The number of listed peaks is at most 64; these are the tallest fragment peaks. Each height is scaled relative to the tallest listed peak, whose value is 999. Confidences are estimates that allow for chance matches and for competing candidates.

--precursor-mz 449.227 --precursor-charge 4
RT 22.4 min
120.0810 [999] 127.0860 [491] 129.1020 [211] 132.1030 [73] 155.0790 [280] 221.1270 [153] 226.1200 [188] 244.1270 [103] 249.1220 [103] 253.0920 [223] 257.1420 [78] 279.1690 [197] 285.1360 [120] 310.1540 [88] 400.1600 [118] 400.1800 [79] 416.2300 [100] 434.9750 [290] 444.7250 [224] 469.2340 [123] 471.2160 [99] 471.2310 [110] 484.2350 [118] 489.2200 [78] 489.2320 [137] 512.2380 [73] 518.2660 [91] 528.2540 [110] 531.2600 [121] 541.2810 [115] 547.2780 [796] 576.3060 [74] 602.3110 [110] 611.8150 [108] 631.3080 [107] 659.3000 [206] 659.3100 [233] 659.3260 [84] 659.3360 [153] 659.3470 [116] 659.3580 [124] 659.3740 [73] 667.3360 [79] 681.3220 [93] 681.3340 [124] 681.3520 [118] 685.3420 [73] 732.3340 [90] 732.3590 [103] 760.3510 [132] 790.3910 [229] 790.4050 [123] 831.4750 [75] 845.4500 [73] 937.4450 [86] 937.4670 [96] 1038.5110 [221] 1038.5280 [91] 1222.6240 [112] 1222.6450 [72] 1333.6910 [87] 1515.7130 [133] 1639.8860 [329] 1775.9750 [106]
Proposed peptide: GPSSDKALTFMKDHFL (confidence 99%)
Elemental formula: C81H124N20O24S; Monoisotopic mass: 1792.8818 Da; Explained intensity: 61%; Cleavages seen: 13 of 15; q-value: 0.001; Protein: Semaphorin-4A (SEMA4A, Q9H3S1); Organism: Homo sapiens; Residues the ladder does not order: S4-K6
Ion assignments:
  120.0810 immonium F
  127.0860 a2+
  132.1030 y1+
  155.0790 b2+
  221.1270 int TF-CO
  244.1270 int DK
  249.1220 int TF
  253.0920 int DH
  257.1420 int HF-CO
  279.1690 y2+
  285.1360 int HF
  400.1600 int DHF
  416.2300 y3+
  434.9750 y15++++
  444.7250 p-H2O++++
  469.2340 y7++
  518.2660 y13+++
  528.2540 int KDHF
  531.2600 y4+
  547.2780 y14+++
  576.3060 y9++
  611.8150 y10++
  659.3470 y5+
  667.3360 y11-NH3++
  681.3220 b13-NH3++
  790.3910 y6+
  937.4670 y7+
  1038.5110 y8+
  1222.6240 y10+
  1333.6910 y11-NH3+
  1515.7130 b14+

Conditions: The sample material stems from Homo sapiens. Experimental condition: run type: fraction series; strain: IHW09004; material: HLA-homozygous B lymphoblastoid cells; medium: RPMI with 15% fetal bovine serum and sodium pyruvate; extract: HLA-DQ-bound peptides (SPVL3 antibody affinity eluate); fraction: RP-HPLC fraction 24. No protease digestion was performed before the peptides were measured. Measured on TripleTOF 5600.